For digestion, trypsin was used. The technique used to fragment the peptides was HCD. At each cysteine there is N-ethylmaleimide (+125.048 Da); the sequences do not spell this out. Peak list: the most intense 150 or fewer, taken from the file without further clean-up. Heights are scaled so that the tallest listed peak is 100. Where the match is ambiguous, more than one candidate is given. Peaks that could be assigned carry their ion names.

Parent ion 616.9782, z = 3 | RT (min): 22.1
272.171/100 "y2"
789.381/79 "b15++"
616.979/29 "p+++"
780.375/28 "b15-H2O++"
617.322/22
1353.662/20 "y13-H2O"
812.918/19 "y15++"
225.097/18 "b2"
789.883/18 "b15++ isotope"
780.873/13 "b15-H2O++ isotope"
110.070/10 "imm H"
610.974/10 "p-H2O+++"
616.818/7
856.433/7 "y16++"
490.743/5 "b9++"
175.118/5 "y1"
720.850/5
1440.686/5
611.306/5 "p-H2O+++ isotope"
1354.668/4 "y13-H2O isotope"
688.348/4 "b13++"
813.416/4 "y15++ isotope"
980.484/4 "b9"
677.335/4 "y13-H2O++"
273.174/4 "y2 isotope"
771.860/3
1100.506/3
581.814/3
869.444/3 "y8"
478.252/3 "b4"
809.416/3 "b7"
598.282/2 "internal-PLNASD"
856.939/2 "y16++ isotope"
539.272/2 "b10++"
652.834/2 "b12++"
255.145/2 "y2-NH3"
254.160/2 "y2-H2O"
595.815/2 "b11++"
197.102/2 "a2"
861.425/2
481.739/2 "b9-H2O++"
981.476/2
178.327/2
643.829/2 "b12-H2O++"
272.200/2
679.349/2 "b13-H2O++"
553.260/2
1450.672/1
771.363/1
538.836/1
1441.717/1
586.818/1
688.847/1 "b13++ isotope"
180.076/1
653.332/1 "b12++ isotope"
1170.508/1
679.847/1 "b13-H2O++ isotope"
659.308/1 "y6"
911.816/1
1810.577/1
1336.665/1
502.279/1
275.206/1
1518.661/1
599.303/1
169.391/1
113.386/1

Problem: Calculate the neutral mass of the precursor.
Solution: Subtract 1.00728 from the m/z and multiply the result by 3: 1847.913 Da.

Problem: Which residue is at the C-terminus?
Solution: Arginine, symbol R.

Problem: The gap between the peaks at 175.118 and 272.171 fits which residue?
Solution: Peak-to-peak difference 97.053; matches proline (P), residue mass 97.053.

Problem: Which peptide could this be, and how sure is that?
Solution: HSPRPPHGNPLNASDPR 0.99

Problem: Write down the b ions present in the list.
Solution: b2, b4, b7, b9, b10, b11, b12, b13 and b15.

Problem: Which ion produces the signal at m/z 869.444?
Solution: m/z 869.444 is labelled y8, which refers to the last 8 residues (PLNASDPR), charge 1+.

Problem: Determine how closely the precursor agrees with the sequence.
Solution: Since the calculated m/z is 616.9786, the error works out to -0.6 ppm.